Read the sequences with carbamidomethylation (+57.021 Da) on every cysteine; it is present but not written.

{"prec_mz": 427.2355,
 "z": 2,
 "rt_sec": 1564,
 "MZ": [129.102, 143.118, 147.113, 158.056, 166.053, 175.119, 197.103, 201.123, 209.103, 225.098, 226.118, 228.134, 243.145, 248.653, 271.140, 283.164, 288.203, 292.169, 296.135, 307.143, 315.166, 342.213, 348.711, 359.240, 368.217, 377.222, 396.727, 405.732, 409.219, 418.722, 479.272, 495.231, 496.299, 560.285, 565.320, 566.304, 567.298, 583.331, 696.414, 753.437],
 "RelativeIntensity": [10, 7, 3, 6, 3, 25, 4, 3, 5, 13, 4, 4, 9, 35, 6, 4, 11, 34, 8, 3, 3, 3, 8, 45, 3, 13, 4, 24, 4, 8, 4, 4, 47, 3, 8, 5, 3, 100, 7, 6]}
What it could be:
1. [Carbamyl]-GGLSHALR: 99%
Modified residues: carbamylation on the N-terminus | Chemical formula: C35H60N14O11 | Monoisotopic mass: 852.4566 Da | Precursor mass error: -0.2 ppm | Intensity explained: 86% | Protein match: TBC1 domain family member 15 (TBC1D15, Q8TC07) | Taxon: Homo sapiens | Neutral mass: 852.456 Da
Ions assigned: y5 583.331; y4 496.299; y3 359.240; y4^2 248.653; y5^2 292.169; y1 175.119; y7^2 377.222; internal SH 225.098; y2 288.203; a3 243.145; y6^2 348.711; internal SHA 296.135; y5-H2O 565.320; parent-NH3^2 418.722; y6 696.414; y7 753.437; b3 271.140; b2 158.056; internal HA 209.103; y5-NH3 566.304; y5-H2O^2 283.164; internal SH-CO 197.103; internal LSHA 409.219; b5 495.231; y4-NH3 479.272; y7-H2O^2 368.217; y3-NH3 342.213; internal LS 201.123

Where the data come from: Sample source (organism): Homo sapiens. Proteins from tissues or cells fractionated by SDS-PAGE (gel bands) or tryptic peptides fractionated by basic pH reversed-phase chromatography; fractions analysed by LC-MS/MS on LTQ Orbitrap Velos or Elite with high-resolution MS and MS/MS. Sample conditions: clinical group: histologically normal; time: adult; material: CD4+ T cells; extract: basic reversed-phase peptide fractionation; method: basic reversed-phase fractionation, LTQ Orbitrap Elite; fraction: 15. Digestion was done with trypsin. For these spectra the fragmentation method was HCD.